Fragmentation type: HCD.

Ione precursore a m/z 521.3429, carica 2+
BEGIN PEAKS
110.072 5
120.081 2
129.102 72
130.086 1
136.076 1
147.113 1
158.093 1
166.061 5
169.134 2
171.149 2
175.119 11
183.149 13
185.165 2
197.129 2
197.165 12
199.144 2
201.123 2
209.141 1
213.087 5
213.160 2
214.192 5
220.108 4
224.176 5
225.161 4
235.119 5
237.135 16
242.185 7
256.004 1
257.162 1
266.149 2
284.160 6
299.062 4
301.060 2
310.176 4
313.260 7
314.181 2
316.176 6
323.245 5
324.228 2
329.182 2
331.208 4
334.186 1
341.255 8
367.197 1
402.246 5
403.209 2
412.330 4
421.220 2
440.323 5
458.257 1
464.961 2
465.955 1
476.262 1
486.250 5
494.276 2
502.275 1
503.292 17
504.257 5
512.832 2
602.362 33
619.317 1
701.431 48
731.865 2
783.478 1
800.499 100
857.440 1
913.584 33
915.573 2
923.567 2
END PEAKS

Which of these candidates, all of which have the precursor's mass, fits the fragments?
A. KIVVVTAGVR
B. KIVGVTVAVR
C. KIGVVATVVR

Choice A, KIVVVTAGVR.

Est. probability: 0.99
Identified fragments:
y_8+: 800.50
y_7+: 701.43
y_6+: 602.36
y_9+: 913.58
y_5+: 503.29
y_1+: 175.12
b_3+: 341.26
b_2+: 242.19
a_3+: 313.26
b_4+: 440.32
b_3-H2O+: 323.25
y_4+: 402.25
b_2-H2O+: 224.18
a_2+: 214.19
b_2-NH3+: 225.16
a_4+: 412.33
y_3+: 331.21
int. VV-CO: 171.15
int. IV: 213.16
b_3-NH3+: 324.23
prec-NH3++: 512.83
int. IV-CO: 185.17
int. VV: 199.14
int. VTAG: 329.18
int. VT: 201.12
y_3-NH3+: 314.18
y_1-NH3+: 158.09
y_8-NH3+: 783.48
y_2-NH3+: 257.16